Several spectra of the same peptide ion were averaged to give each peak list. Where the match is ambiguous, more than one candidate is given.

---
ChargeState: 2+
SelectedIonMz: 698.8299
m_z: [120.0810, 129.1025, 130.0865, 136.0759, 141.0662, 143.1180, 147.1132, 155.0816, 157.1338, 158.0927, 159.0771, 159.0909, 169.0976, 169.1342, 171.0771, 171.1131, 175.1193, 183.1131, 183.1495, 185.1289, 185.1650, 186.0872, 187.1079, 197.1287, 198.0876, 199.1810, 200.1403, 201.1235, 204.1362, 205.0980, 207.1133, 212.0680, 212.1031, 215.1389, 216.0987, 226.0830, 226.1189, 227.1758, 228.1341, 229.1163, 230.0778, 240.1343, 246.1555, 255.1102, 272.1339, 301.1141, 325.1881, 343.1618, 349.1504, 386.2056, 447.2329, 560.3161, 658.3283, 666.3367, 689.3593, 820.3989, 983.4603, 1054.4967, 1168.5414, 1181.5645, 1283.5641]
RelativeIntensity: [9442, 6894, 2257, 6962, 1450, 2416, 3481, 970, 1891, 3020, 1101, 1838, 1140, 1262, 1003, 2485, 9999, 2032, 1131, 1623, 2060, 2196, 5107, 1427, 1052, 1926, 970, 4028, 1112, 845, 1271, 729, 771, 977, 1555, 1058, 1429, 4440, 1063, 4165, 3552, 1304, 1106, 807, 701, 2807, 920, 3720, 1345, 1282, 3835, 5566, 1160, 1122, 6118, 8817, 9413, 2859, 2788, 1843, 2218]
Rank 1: IDNAYMELGTNR, probability 0.99
Chemical formula: C58H93N17O21S | Source protein: Glutamine-binding periplasmic protein (glnH, P0AEQ3) | Protein's organism: Escherichia coli
What each peak is: immonium Y 136.0759, internal GT-H2O 141.0662, internal LG-CO 143.1180, y1-NH3 158.0927, internal GT 159.0771, internal LG 171.1131, y1 175.1193, internal NA 186.0872, internal TN-H2O 198.0876, a2 201.1235, internal TN 216.0987, b2 229.1163, internal DN 230.0778, y2-NH3 272.1339, internal DNA 301.1141, b3 343.1618, internal NAY 349.1504, internal LGTN 386.2056, y4 447.2329, y5 560.3161, y6 689.3593, y7 820.3989, y8 983.4603, y9 1054.4967, y10 1168.5414, y11 1283.5641

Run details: Material from Escherichia coli was analysed. Fragmentation technique: HCD.